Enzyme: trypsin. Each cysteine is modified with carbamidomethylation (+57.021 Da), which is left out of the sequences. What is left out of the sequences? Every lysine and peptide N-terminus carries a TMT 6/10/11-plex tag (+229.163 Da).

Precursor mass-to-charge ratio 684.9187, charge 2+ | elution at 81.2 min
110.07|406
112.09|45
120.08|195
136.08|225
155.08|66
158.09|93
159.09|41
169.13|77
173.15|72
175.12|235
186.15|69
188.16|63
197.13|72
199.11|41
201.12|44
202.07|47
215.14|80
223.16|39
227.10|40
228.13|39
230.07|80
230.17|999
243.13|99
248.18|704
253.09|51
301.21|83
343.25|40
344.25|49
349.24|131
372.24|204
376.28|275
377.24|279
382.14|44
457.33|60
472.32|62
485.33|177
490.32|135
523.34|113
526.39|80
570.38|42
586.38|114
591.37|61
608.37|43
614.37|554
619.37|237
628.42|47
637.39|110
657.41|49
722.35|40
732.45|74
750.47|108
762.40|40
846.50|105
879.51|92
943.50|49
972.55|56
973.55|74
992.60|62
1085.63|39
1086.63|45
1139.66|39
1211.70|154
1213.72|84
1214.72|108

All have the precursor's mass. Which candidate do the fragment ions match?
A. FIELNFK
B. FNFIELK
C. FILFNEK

The answer is A. Matched b and y ions: 11 for A, 3 for B and 7 for C.

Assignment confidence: 99%
Peaks accounted for: imm(F) = 120.08 | whole tag = 230.17 | a1 = 349.24 | y1 = 376.28 | b1 = 377.24 | b2 = 490.32 | y2 = 523.34 | a3 = 591.37 | b3 = 619.37 | y3 = 637.39 | b4 = 732.45 | y4 = 750.47 | b5 = 846.50 | y5 = 879.51 | y6 = 992.60